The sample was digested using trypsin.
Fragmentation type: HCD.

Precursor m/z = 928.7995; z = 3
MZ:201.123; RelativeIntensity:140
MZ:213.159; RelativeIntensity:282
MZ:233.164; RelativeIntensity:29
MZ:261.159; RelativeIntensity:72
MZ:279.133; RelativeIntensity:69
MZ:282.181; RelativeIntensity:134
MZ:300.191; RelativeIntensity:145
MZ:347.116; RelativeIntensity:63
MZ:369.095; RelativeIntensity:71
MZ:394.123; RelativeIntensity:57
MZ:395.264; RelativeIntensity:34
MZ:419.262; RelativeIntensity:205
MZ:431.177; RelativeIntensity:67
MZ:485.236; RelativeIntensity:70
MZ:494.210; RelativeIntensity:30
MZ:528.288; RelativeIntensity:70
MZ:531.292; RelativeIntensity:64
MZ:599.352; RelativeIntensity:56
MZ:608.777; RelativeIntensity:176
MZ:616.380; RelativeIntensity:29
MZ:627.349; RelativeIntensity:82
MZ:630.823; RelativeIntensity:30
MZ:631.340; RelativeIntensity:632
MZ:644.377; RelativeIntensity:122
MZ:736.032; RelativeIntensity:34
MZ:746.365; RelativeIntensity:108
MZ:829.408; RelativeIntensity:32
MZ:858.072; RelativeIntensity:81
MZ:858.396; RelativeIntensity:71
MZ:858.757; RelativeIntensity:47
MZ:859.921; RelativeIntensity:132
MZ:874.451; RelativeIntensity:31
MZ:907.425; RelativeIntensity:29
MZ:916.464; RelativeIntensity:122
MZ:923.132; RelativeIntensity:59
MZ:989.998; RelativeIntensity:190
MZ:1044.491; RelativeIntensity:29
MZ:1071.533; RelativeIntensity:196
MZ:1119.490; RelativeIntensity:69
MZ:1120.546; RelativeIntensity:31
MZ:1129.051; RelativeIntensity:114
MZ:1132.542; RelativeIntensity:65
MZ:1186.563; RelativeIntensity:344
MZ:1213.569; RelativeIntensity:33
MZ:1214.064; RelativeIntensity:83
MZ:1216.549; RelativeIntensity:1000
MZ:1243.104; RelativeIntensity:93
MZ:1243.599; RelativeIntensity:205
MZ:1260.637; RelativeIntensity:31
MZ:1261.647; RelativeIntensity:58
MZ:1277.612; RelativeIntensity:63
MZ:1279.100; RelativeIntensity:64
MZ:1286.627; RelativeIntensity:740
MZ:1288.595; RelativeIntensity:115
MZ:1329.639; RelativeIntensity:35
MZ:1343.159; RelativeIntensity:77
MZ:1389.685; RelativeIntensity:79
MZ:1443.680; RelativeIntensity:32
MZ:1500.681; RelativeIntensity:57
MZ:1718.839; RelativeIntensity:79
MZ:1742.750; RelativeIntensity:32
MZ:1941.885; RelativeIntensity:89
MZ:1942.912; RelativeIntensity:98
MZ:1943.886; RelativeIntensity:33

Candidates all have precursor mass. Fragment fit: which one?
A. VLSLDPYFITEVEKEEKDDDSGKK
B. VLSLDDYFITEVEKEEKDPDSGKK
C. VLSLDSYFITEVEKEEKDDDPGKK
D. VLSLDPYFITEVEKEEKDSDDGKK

B

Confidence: 99%
What each peak is: 201.12 -> internal-LS, 213.16 -> b2, 233.16 -> internal-FI-CO, 261.16 -> internal-FI, 282.18 -> b3-H2O, 300.19 -> b3, 394.12 -> internal-DDY, 395.26 -> b4-H2O, 419.26 -> y4, 431.18 -> internal-SLDD, 485.24 -> internal-PDSGK, 630.82 -> y11++, 631.34 -> y6, 746.37 -> y7, 859.92 -> y15++, 874.45 -> y8, 916.46 -> y16++, 923.13 -> prec-NH3+++, 990.00 -> y17++, 1071.53 -> y18++, 1120.55 -> y19-NH3++, 1129.05 -> y19++, 1132.54 -> y10, 1186.56 -> y20++, 1243.10 -> y21++, 1243.60 -> y11-NH3, 1260.64 -> y11, 1277.61 -> y22-H2O++, 1286.63 -> y22++, 1343.16 -> y23++, 1389.69 -> y12, 1718.84 -> y15